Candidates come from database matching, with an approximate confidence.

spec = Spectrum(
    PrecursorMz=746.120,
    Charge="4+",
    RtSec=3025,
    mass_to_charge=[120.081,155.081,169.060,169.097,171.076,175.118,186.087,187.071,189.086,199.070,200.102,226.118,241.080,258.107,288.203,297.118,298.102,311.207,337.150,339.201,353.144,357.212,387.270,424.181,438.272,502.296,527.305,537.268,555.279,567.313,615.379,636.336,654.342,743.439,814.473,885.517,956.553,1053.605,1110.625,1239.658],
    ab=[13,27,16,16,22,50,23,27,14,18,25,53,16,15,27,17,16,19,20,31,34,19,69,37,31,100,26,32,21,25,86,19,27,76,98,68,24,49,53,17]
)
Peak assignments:
502.296,y4+
814.473,y7+
615.379,y5+
743.439,y6+
387.270,y3+
885.517,y8+
1110.625,y11+
226.118,internal PGA
175.118,y1+
1053.605,y10+
424.181,b5-H2O+
353.144,b4-H2O+
537.268,b6-H2O+
438.272,internal PGALV
339.201,internal PGAL
187.071,internal GE
654.342,b7+
155.081,internal PG
288.203,y2+
527.305,y10++
200.102,internal AQ
567.313,internal PGALVE
956.553,y9+
186.087,internal QG
555.279,b6+
636.336,b7-H2O+
199.070,b2-H2O+
1239.658,y12+
169.097,internal PA
169.060,internal GE-H2O
258.107,internal QE
189.086,a2+
Candidates, best first:
1. ESPGALVETSAGEEAQGQEGPAAAQLDVLR with an M+1 precursor - 0.90
Modified residues: none | Chemical formula: C124H202N36O49 | Calculated mass: 2979.4421 Da | Intensity explained: 90% | Taxon: Homo sapiens | Neutral mass: 2980.451 Da (M+1 peak)

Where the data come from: Organism(s): Homo sapiens. Proteolysis was carried out with trypsin. The technique used to fragment the peptides was HCD.